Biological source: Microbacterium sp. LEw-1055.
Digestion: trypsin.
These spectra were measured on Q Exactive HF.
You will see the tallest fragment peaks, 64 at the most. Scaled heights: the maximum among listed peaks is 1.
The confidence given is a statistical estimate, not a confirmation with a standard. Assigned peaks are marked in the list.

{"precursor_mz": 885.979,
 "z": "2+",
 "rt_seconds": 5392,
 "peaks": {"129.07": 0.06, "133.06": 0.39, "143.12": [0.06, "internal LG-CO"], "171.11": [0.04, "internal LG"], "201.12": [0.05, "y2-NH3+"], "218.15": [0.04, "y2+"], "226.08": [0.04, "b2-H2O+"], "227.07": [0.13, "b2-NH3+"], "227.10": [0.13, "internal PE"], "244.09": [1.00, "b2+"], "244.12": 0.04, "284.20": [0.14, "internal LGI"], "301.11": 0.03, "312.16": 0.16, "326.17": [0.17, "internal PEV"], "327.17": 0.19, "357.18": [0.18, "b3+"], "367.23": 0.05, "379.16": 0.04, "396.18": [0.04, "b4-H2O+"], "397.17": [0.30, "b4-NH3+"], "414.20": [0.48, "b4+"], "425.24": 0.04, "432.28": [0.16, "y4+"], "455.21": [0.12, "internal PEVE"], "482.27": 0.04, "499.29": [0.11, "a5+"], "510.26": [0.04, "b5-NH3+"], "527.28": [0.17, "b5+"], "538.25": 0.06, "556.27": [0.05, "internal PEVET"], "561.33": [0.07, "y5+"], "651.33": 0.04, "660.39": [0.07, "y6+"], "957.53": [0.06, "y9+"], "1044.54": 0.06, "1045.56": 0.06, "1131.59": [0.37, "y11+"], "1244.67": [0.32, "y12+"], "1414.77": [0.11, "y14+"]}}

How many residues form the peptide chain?
Peptide length = 17 residues.

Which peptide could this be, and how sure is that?
DQLGIISSAPEVETLAK (confidence 0.99)